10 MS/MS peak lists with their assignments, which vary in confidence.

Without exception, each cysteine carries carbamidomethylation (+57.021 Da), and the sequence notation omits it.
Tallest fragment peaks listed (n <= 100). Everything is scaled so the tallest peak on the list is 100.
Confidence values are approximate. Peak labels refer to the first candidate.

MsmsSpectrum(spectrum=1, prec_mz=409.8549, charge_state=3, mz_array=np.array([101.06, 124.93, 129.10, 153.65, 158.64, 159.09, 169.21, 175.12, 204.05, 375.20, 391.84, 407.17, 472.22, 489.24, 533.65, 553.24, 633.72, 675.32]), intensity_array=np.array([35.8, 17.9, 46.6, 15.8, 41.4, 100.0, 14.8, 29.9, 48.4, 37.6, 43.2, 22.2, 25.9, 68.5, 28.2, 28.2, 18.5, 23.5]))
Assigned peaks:
175.12: y1 +R
375.20: y3 +AE
489.24: y4 +N
675.32: y5 +W
553.24: b5
472.22: y4-NH3
407.17: b4-H2O
159.09: imm(W)
Suggested sequence: HGETQWNAER (0.90)

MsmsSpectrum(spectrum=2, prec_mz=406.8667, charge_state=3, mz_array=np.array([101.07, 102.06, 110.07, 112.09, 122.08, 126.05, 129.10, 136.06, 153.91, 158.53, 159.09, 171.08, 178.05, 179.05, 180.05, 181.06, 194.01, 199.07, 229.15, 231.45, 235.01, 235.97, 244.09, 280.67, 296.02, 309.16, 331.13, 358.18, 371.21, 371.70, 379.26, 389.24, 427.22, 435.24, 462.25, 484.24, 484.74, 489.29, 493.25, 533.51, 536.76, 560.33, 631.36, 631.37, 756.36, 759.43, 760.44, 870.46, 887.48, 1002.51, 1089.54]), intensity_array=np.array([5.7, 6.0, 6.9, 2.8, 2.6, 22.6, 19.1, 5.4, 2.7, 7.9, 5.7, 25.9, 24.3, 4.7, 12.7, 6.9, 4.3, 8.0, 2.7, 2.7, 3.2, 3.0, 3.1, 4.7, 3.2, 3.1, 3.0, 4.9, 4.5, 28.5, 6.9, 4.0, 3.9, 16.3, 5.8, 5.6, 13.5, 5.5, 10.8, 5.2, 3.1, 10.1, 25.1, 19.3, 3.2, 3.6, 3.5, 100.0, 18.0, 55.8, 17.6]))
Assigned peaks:
489.29: y3 +KRW
560.33: y4 +A
280.67: y4++
631.37: y5 +A
759.43: y6 +Q
887.48: y7 +Q
1002.51: y8 +D
1089.54: y9 +S
371.70: y6-NH3++
870.46: y7-NH3
493.25: y8-NH3++
536.76: y9-NH3++
199.07: b2-H2O
102.06: a1
244.09: int. DQ
331.13: int. SDQ
101.07: imm(Q)
112.09: imm(R-NH3)
159.09: imm(W)
Suggested sequence: ESDQQAAKRW (0.99)

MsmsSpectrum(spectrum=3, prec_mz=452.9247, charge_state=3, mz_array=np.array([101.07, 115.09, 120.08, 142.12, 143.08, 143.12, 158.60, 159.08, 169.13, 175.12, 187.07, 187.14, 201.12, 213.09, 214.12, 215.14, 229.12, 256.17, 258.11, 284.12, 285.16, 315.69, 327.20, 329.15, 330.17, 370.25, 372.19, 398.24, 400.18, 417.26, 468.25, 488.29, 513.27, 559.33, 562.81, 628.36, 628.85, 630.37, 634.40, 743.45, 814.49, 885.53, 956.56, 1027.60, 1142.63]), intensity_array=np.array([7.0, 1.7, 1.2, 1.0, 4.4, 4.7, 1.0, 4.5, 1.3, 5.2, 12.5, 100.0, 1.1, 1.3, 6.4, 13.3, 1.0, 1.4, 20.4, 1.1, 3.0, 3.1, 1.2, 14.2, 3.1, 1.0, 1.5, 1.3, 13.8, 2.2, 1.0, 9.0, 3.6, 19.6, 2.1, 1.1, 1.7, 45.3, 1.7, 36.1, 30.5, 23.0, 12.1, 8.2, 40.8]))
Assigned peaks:
175.12: y1 +R
417.26: y3 +NK
488.29: y4 +A
559.33: y5 +A
630.37: y6 +A
315.69: y6++
743.45: y7 +L
814.49: y8 +A
885.53: y9 +A
956.56: y10 +A
1027.60: y11 +A
1142.63: y12 +D
628.36: y13++ +L
215.14: b2 +TL
330.17: b3 +D
562.81: y12-H2O++
187.14: a2
115.09: int. AA-CO
143.08: int. AA
159.08: int. DA-CO
187.07: int. DA
201.12: int. LD-CO
214.12: int. AAA
229.12: int. LD
256.17: int. AAL
258.11: int. DAA
285.16: int. AAAA
327.20: int. AAAL
329.15: int. DAAA
628.85: y13++ iso1
Suggested sequence: TLDAAAALAAANKR (0.99)

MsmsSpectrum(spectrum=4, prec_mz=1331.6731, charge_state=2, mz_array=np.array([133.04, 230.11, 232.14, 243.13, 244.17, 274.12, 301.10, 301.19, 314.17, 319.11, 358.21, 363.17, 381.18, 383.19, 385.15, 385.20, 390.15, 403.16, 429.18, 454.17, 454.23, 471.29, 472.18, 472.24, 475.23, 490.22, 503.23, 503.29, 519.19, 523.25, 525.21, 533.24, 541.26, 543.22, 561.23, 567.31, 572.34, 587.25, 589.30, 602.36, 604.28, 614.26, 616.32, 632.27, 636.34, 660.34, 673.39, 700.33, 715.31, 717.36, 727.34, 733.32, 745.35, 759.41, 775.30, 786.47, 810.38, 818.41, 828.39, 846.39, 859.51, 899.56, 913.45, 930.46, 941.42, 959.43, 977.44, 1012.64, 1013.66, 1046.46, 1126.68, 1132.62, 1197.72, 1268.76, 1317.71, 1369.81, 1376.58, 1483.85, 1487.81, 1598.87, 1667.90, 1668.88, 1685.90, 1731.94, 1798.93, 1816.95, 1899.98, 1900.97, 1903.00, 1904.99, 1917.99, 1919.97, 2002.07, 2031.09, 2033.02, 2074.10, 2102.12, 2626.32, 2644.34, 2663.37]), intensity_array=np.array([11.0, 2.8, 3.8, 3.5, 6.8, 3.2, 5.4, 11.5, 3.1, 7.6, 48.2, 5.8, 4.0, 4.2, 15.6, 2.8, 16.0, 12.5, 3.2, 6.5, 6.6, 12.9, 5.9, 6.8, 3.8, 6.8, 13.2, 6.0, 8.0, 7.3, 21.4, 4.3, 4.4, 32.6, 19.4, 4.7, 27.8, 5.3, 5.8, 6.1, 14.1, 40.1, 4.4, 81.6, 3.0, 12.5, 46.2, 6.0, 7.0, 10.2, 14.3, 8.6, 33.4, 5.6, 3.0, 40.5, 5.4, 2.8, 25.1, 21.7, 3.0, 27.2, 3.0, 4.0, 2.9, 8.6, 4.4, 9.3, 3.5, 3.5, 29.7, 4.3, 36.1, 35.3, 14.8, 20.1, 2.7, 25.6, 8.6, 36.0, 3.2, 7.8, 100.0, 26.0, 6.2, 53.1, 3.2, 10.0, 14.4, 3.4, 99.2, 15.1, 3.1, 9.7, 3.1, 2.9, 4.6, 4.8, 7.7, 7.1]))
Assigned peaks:
244.17: y2 +PK
301.19: y3 +G
358.21: y4 +G
471.29: y5 +I
572.34: y6 +T
673.39: y7 +T
786.47: y8 +L
899.56: y9 +L
1012.64: y10 +L
1126.68: y11 +N
1197.72: y12 +A
1268.76: y13 +A
1369.81: y14 +T
1483.85: y15 +N
1598.87: y16 +D
1685.90: y17 +S
1816.95: y18 +M
1917.99: y19 +T
2031.09: y20 +I
2102.12: y21 +A
243.13: b2 +EL
403.16: b3 +C
561.23: b5 +SA
632.27: b6 +A
745.35: b7 +I
977.44: b9 +TM
1667.90: y17-H2O
1668.88: y17-NH3
1798.93: y18-H2O
1899.98: y19-H2O
1900.97: y19-NH3
385.15: b3-H2O
472.18: b4-H2O
543.22: b5-H2O
614.26: b6-H2O
727.34: b7-H2O
828.39: b8-H2O
959.43: b9-H2O
1046.46: b10-H2O
1376.58: b13-H2O
533.24: a5
604.28: a6
717.36: a7
230.11: int. SAA
274.12: int. LC
301.10: int. CSA-H2O
319.11: int. CSA
390.15: int. CSAA
Suggested sequence: ELCSAAITMSDNTAANLLLTTIGGPK (0.99)

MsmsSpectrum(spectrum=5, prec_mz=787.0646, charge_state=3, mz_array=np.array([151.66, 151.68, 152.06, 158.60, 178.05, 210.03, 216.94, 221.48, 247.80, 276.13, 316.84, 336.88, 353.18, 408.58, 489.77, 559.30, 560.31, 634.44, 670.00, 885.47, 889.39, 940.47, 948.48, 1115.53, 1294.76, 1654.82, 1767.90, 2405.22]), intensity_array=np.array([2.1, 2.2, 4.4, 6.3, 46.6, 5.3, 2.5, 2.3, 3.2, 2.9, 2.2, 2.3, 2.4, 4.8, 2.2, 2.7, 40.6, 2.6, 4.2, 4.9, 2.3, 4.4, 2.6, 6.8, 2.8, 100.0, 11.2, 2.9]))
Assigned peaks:
1115.53: y9
1654.82: y15
1767.90: y16 +L
948.48: y17++ +Q
276.13: int. FQ
Suggested sequence: STFQQLPGTGVKPDQFHSQTR (0.60); alternatively something else (0.40)

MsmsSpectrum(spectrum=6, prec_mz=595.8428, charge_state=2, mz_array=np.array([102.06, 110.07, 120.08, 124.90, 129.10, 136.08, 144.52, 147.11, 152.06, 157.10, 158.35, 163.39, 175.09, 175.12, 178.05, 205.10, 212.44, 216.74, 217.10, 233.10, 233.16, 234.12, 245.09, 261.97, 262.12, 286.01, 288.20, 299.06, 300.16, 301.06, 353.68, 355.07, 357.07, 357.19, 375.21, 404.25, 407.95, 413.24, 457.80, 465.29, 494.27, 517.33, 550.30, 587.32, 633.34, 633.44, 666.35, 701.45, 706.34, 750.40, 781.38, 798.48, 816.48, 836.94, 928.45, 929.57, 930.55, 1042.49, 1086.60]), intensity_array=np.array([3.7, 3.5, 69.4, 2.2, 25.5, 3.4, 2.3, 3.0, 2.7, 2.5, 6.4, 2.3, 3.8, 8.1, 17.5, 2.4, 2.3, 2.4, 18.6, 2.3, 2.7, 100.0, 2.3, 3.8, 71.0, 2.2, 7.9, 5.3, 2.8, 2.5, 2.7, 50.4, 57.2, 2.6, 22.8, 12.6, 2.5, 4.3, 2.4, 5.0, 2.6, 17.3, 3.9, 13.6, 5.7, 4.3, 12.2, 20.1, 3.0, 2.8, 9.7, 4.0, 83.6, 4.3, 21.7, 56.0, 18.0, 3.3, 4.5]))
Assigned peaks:
147.11: y1 +K
404.25: y3 +KE
517.33: y4 +I
701.45: y6 +AI
816.48: y7 +D
929.57: y8 +I
465.29: y8++
262.12: b2 +NF
375.21: b3 +I
129.10: y1-H2O
798.48: y7-H2O
245.09: b2-NH3
357.19: b3-H2O
234.12: a2
587.32: p-NH3++
300.16: int. IDA
413.24: int. IDAI
102.06: imm(E)
120.08: imm(F)
Suggested sequence: NFIDAIIKEK (0.99)

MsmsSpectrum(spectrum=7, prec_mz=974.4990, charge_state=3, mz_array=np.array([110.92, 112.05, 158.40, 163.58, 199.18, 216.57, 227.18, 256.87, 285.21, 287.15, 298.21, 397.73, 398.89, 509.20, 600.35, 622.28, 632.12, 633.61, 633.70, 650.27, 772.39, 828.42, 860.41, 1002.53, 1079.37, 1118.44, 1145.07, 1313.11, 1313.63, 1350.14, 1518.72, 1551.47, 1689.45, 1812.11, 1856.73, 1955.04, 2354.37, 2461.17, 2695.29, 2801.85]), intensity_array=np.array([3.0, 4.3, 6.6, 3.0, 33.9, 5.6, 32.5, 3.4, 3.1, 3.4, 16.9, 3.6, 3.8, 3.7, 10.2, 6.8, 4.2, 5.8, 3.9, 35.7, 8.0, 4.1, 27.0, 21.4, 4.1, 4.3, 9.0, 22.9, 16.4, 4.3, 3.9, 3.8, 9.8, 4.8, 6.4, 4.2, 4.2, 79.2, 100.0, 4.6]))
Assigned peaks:
1002.53: y22++
1145.07: y25++ +ADV
2461.17: y27 +GD
2695.29: y29 +AY
227.18: b2 +II
298.21: b3 +A
199.18: a2
Suggested sequence: IIAYGDADVMVAGGAEKASTPLGVGGFGAAR (0.60); alternatively something else (0.40)

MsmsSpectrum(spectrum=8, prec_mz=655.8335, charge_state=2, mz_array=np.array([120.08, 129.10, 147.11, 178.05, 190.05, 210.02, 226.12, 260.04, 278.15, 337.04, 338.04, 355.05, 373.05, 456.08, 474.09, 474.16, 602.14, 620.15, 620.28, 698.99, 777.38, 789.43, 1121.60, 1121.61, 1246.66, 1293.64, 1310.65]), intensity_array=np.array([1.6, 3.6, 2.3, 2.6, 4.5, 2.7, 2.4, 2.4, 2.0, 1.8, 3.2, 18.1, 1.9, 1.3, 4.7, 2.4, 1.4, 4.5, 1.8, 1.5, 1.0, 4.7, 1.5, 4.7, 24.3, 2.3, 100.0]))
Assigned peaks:
147.11: y1 +K
278.15: y2 +M
789.43: y8
1121.61: y11 +FGK
190.05: b1 +[Acetyl]-M[Oxidation]
129.10: y1-H2O
1310.65: p
120.08: imm(F)
Suggested sequence: [Acetyl]-M[Oxidation]FGKGGLGNLMK (0.90)

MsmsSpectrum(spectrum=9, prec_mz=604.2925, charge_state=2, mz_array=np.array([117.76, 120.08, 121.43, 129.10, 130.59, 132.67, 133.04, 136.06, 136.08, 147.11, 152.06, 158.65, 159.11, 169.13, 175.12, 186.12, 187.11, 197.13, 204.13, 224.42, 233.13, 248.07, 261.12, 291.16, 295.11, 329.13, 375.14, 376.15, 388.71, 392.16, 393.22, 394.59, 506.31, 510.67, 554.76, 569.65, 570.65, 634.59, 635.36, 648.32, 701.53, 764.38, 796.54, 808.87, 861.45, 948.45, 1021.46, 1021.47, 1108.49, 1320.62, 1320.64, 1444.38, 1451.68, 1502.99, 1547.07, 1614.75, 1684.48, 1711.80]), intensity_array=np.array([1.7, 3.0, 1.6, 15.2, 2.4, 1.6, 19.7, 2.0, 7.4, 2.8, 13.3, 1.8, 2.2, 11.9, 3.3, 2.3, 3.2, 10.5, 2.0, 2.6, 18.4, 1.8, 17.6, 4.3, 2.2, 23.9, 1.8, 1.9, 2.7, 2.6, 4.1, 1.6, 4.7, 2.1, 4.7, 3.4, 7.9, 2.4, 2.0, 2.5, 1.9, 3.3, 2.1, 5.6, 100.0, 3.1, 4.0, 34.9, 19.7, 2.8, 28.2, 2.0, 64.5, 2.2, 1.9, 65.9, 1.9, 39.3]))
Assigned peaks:
175.12: y1 +R
393.22: y3 +AF
506.31: y4 +I
861.45: y7 +PEE
1021.47: y8 +C
554.76: y9++ +S
187.11: b2 +VS
329.13: b3-H2O
159.11: a2
120.08: imm(F)
133.04: imm(C(cam))
Suggested sequence: VSCPEEIAFR (0.99)

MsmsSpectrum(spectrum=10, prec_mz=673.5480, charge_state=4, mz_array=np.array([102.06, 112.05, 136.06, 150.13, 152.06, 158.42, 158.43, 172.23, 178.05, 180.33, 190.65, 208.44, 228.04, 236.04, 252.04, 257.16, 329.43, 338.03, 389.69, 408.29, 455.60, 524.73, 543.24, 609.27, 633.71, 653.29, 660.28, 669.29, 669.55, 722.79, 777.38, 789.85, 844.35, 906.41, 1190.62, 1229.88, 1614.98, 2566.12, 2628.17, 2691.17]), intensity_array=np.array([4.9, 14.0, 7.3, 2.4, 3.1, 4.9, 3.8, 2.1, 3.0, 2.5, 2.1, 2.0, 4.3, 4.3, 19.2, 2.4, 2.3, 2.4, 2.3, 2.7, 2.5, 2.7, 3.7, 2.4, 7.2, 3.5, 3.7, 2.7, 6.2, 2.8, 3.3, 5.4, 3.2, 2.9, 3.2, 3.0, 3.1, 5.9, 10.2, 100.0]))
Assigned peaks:
777.38: y6
906.41: y7 +E
789.85: y13++
722.79: b12++
669.29: p-NH3++++
2691.17: p
102.06: imm(E)
Suggested sequence: M[Oxidation]DNDKIDQHSDEIEVESEEKER (0.60); alternatively something else (0.40)

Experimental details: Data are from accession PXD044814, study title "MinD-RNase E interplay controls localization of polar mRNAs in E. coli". Species of origin: Escherichia coli. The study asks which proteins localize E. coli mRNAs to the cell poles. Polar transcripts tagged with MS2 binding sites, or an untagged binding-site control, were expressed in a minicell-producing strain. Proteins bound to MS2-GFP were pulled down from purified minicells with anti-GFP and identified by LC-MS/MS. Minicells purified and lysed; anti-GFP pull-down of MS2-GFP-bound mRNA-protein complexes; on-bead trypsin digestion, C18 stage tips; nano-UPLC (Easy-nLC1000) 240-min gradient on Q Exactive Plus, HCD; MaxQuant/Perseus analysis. Protease for the digest: trypsin. Spectra were acquired on Q Exactive Plus. Processing: isotope clusters collapsed and converted to charge 1; other peaks left as measured.